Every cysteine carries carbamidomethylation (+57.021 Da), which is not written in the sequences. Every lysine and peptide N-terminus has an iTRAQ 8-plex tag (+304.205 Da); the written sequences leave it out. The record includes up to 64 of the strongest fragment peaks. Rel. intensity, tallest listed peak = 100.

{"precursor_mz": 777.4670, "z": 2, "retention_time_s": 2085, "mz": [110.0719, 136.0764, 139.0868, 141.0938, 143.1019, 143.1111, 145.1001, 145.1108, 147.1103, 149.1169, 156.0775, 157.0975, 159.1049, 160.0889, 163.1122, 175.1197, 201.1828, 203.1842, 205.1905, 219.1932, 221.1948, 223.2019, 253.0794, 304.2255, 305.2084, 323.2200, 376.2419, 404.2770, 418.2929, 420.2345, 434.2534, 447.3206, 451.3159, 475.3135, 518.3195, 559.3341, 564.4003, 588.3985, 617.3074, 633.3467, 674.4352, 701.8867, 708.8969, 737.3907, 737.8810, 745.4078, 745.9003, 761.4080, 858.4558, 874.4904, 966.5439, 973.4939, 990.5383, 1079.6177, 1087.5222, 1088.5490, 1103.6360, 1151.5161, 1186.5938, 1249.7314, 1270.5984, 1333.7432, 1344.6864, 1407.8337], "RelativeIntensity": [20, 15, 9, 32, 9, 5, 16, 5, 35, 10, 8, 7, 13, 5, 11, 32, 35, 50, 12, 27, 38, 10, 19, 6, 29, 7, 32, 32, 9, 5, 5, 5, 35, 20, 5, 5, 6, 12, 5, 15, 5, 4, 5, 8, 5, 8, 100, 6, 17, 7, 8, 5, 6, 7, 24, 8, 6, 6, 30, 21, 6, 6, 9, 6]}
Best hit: AVLGESELK, 50% / other, 50%
Neutral mass: 1552.919 Da
Identified fragments: a2 447.3206; y1 451.3159; b2 475.3135; y2 564.4003; b3 588.3985; y6 966.5439; b7 990.5383; y7 1079.6177; b8 1103.6360

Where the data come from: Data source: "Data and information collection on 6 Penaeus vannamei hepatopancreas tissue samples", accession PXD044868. Material from Penaeus vannamei was analysed. Experimental condition: material: hepatopancreas; treatment: white spot syndrome virus infection; time: 12 h post infection. Protease used: trypsin. Instrument of acquisition: Q Exactive HF.